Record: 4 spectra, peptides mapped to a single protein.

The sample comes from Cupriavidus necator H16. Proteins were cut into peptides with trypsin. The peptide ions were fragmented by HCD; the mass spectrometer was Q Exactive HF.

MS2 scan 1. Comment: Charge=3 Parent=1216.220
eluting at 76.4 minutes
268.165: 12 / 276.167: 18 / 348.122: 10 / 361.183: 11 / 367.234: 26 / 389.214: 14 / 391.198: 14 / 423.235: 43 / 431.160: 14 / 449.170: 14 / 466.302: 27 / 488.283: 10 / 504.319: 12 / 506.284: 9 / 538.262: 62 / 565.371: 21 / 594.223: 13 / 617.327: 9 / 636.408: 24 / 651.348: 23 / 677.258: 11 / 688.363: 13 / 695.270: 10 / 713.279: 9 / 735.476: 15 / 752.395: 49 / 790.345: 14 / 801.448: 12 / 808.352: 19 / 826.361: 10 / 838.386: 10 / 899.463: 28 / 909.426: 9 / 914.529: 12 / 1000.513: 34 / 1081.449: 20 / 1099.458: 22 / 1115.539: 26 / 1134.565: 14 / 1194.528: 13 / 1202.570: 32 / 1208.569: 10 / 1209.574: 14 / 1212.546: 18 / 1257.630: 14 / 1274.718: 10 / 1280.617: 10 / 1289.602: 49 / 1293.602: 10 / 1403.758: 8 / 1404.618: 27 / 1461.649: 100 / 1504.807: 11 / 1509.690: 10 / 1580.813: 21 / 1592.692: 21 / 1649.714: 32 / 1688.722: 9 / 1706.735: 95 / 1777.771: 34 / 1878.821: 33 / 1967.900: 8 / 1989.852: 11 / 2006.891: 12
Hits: {"SEMTYTLSDAIVESIQTAGGMGDSSDTFTLDFTR": 0.99}
Peak labels:
m/z 276.167: y2
m/z 348.122: b3
m/z 423.235: y3
m/z 431.160: b4-H2O
m/z 449.170: b4
m/z 538.262: y4
m/z 594.223: b5-H2O
m/z 651.348: y5
m/z 695.270: b6-H2O
m/z 713.279: b6
m/z 752.395: y6
m/z 808.352: b7-H2O
m/z 826.361: b7
m/z 899.463: y7
m/z 1000.513: y8
m/z 1081.449: b10-H2O
m/z 1099.458: b10
m/z 1115.539: y9
m/z 1194.528: b11-H2O
m/z 1202.570: y10
m/z 1212.546: b11
m/z 1289.602: y11
m/z 1293.602: b12-H2O
m/z 1404.618: y12
m/z 1461.649: y13
m/z 1509.690: b14-H2O
m/z 1592.692: y14
m/z 1649.714: y15
m/z 1688.722: y16-H2O
m/z 1706.735: y16
m/z 1777.771: y17
m/z 1878.821: y18
m/z 1989.852: y19-NH3
m/z 2006.891: y19

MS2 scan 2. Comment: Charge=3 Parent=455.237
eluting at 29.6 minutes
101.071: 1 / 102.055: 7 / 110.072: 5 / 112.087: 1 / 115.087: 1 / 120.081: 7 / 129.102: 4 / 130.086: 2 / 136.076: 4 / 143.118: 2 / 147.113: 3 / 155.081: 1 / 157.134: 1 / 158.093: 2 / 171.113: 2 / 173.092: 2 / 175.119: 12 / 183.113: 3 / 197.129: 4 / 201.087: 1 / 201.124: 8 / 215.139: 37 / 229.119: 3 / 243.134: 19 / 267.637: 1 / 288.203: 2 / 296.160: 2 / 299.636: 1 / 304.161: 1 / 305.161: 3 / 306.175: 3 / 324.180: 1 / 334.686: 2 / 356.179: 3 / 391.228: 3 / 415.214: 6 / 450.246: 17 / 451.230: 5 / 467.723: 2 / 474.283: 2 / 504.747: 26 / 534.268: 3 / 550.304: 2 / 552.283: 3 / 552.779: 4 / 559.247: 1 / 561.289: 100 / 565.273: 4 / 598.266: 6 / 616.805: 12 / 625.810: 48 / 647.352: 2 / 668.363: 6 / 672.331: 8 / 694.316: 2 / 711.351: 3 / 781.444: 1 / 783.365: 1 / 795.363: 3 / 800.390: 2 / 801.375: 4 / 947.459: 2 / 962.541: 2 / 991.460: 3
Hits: {"LEIGRTEDGAFR": 0.99}
Peak labels:
m/z 102.055: immonium E
m/z 112.087: immonium R-NH3
m/z 120.081: immonium F
m/z 143.118: int. IG-CO
m/z 158.093: y1-NH3
m/z 171.113: int. IG
m/z 175.119: y1
m/z 215.139: a2
m/z 243.134: b2
m/z 305.161: y2-NH3
m/z 450.246: y4
m/z 467.723: y8-NH3²⁺
m/z 504.747: y9²⁺
m/z 552.283: y10-H2O²⁺
m/z 552.779: y10-NH3²⁺
m/z 561.289: y10²⁺
m/z 565.273: y5
m/z 616.805: y11-H2O²⁺
m/z 625.810: y11²⁺
m/z 694.316: y6
m/z 795.363: y7
m/z 991.460: y9-NH3

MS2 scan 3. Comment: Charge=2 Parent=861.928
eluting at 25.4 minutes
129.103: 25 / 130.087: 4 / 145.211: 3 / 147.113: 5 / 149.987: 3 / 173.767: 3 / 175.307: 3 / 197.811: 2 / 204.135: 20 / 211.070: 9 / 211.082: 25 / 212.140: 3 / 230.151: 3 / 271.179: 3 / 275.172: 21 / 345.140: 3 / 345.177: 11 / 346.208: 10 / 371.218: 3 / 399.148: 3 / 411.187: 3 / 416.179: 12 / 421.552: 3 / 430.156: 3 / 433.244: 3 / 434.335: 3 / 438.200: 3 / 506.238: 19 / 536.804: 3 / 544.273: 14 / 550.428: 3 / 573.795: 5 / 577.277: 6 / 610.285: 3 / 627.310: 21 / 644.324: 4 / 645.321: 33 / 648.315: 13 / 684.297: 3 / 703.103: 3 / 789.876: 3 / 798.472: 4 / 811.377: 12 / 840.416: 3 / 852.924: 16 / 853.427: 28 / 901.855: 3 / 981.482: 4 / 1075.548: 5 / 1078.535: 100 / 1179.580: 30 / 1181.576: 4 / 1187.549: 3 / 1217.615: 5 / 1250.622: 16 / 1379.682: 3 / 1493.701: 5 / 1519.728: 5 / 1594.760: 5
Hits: {"KTDQATPGLYAAC[+57.0215]AAGK": 0.99}
Peak labels:
m/z 129.103: y1-H2O
m/z 130.087: y1-NH3
m/z 147.113: y1
m/z 204.135: y2
m/z 212.140: b2-H2O
m/z 230.151: b2
m/z 275.172: y3
m/z 345.140: int. TDQ
m/z 345.177: b3
m/z 346.208: y4
m/z 416.179: int. TDQA
m/z 506.238: y5
m/z 544.273: b5
m/z 573.795: b11²⁺
m/z 577.277: y6
m/z 627.310: b6-H2O
m/z 645.321: b6
m/z 648.315: y7
m/z 811.377: y8
m/z 852.924: parent-H2O²⁺
m/z 853.427: parent-H2O²⁺ isotope
m/z 981.482: y10
m/z 1075.548: b10
m/z 1078.535: y11
m/z 1179.580: y12
m/z 1217.615: b12
m/z 1250.622: y13
m/z 1493.701: y15
m/z 1519.728: b15
m/z 1594.760: y16

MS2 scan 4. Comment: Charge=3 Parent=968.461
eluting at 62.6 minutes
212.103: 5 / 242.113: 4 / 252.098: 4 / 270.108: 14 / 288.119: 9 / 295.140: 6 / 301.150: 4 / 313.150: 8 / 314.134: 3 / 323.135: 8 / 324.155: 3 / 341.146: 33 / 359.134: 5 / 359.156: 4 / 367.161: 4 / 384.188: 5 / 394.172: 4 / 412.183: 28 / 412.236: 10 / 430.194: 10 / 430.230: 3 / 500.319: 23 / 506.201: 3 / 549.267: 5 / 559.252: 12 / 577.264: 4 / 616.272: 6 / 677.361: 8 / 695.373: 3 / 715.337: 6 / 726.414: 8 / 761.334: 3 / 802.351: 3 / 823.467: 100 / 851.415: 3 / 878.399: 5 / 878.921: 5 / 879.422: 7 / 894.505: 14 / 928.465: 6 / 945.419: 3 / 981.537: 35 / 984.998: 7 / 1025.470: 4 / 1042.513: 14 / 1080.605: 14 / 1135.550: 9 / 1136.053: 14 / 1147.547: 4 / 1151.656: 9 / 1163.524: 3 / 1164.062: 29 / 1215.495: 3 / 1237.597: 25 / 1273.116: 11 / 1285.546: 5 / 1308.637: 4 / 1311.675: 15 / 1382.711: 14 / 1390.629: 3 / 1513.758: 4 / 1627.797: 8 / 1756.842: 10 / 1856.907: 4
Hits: {"EGTAAFGWDLVENMAC[+57.0215]AVSAPPEPQKK": 0.99}
Peak labels:
m/z 270.108: b3-H2O
m/z 288.119: b3
m/z 301.150: int. GTAA
m/z 324.155: int. PPE
m/z 341.146: b4-H2O
m/z 359.134: int. GWD
m/z 359.156: b4
m/z 412.183: b5-H2O
m/z 412.236: y7²⁺
m/z 430.194: b5
m/z 500.319: y4
m/z 506.201: int. FGWD
m/z 549.267: a6
m/z 559.252: b6-H2O
m/z 577.264: b6
m/z 616.272: b7-H2O
m/z 677.361: int. PPEPQK
m/z 726.414: y6
m/z 802.351: b8-H2O
m/z 823.467: y7
m/z 878.921: y16²⁺
m/z 879.422: y16²⁺ isotope
m/z 894.505: y8
m/z 928.465: y17²⁺
m/z 981.537: y9
m/z 984.998: y18²⁺
m/z 1042.513: y19²⁺
m/z 1080.605: y10
m/z 1135.550: y20²⁺
m/z 1136.053: y20²⁺ isotope
m/z 1147.547: b11
m/z 1164.062: y21²⁺
m/z 1237.597: y22²⁺
m/z 1273.116: y23²⁺
m/z 1308.637: y24²⁺
m/z 1311.675: y12
m/z 1382.711: y13
m/z 1390.629: b13
m/z 1513.758: y14
m/z 1627.797: y15
m/z 1756.842: y16

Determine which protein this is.
Type VI secretion system tube protein Hcp (H16_B2432, Q0JYG0).

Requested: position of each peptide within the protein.
KTDQATPGLYAACAAGK (63-79), LEIGRTEDGAFR (86-97), SEMTYTLSDAIVESIQTAGGMGDSSDTFTLDFTR (98-131), EGTAAFGWDLVENMACAVSAPPEPQKK (146-172).

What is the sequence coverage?
52% of the protein: 90 of 174 residues.